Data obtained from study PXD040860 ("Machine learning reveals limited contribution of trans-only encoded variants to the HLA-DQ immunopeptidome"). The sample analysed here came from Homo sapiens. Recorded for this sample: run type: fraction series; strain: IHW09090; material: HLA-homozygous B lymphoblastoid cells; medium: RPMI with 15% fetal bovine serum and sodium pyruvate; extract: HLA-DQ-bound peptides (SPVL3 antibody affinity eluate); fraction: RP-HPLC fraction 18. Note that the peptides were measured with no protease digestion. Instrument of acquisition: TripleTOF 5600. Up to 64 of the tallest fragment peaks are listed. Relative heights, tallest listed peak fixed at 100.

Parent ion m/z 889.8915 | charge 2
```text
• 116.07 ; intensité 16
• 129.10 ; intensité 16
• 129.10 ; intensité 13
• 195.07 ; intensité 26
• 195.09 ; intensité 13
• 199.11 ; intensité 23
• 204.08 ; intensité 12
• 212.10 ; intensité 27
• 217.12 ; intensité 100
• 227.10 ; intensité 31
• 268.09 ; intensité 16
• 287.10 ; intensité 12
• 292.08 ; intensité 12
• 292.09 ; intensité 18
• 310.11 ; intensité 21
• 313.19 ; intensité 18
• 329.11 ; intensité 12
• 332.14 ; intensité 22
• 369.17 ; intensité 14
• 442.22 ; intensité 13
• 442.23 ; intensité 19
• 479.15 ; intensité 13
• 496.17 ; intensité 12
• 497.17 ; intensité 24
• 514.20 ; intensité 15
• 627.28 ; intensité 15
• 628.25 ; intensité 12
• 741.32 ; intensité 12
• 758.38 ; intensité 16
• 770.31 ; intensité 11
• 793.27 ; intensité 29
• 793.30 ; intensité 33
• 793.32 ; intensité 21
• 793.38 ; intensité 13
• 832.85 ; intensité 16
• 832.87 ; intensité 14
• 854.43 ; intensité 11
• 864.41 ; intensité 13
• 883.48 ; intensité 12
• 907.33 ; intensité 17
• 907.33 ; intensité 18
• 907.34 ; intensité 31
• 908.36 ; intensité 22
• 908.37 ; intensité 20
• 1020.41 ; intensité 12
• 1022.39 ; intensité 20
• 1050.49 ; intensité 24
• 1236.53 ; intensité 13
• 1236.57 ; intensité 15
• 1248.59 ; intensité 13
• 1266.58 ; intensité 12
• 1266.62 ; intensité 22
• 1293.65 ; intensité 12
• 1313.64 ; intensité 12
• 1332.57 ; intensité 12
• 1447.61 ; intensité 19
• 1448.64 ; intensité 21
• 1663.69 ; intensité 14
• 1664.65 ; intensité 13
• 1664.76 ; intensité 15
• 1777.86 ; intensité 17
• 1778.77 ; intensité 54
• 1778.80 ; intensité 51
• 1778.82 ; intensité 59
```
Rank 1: NPDGEGEATKGYLDDPT
Conf.: 0.90
Competing matches: none found
PTMs: none
Elemental formula: C74H111N19O32
Monoisotopic mass: 1777.7643 Da
Mass error: +2.4 ppm
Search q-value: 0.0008
Neutral mass: 1777.768 Da
Order taken from the database: D3-E5, G6-L13, P16-T17
What each peak is: 195.07: b(2)-17 | 199.11: y(2)-18 | 212.10: b(2) | 217.12: y(2) | 310.11: b(3)-17 | 332.14: y(3) | 496.17: b(5)-17 | 832.87: y(16)^2 | 1248.59: y(12)-18 | 1266.58: y(12) | 1332.57: b(13) | 1447.61: b(14) | 1664.76: y(16) | 1778.77: precursor